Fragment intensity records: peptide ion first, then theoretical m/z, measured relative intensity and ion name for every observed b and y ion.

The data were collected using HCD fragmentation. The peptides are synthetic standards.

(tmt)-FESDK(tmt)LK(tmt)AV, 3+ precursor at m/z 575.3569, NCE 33
(377.239,9) b1
(506.281,10) b2
(508.865,100) y5^2+
(533.303,7) b5^2+
(546.381,6) y3
(566.379,2) y6^2+
(589.845,5) b6^2+
(593.313,1) b3
(609.895,14) y7^2+
(659.465,3) y4
(674.416,8) y8^2+
(708.340,21) b4

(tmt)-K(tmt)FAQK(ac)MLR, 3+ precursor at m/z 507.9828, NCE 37
(175.119,53) y1
(288.203,4) y2
(294.218,19) b1^2+
(367.752,9) b2^2+
(403.270,16) b3^2+
(419.243,6) y3
(467.300,26) b4^2+
(552.352,100) b5^2+
(589.349,10) y4
(617.873,48) b6^2+
(674.415,27) b7^2+
(717.408,12) y5
(788.445,12) y6
(933.592,4) b4
(935.513,21) y7

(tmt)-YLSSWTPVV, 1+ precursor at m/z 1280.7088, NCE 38
(217.155,4) y2
(314.207,10) y3
(393.234,100) b1
(415.255,2) y4
(506.318,65) b2
(593.350,73) b3
(680.382,89) b4
(866.461,28) b5
(967.509,17) b6